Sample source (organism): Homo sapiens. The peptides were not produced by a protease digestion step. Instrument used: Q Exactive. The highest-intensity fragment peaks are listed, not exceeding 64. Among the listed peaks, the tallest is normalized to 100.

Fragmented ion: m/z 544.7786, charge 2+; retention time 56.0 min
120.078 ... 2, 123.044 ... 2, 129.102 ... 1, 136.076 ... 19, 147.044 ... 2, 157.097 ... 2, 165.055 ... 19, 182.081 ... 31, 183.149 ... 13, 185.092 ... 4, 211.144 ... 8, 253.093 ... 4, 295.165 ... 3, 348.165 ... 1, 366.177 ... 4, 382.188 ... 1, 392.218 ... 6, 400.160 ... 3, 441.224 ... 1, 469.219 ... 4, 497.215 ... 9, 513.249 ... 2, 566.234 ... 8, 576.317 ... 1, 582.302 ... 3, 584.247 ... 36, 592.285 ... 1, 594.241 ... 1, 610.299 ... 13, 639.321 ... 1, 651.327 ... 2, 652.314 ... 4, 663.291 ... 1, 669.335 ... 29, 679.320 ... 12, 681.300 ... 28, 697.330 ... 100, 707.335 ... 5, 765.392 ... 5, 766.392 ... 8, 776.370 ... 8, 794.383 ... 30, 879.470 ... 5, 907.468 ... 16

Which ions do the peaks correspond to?
m/z 182.081: y1
m/z 295.165: y2
m/z 392.218: y3
m/z 185.092: b2
m/z 469.219: b4
m/z 584.247: b5
m/z 697.330: b6
m/z 794.383: b7
m/z 907.468: b8
m/z 566.234: b5-H2O
m/z 679.320: b6-H2O
m/z 776.370: b7-H2O
m/z 157.097: a2
m/z 441.224: a4
m/z 669.335: a6
m/z 766.392: a7
m/z 879.470: a8
m/z 183.149: internal-IP-CO
m/z 211.144: internal-IP
m/z 253.093: internal-HD
m/z 366.177: internal-HDI
m/z 382.188: internal-PFH
m/z 400.160: internal-FHD
m/z 497.215: internal-PFHD
m/z 513.249: internal-FHDI
m/z 610.299: internal-PFHDI
m/z 136.076: Y immonium

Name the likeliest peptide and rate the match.
- SPFHDIPIY [99%]

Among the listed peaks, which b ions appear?
b2, b4, b5, b6, b7 and b8.

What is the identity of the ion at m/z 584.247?
That's b5 at m/z 584.247, in other words the first 5 residues (SPFHD), charge 1+.

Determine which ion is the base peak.
The m/z 697.330 peak is b6, meaning the first 6 residues (SPFHDI), charge 1+.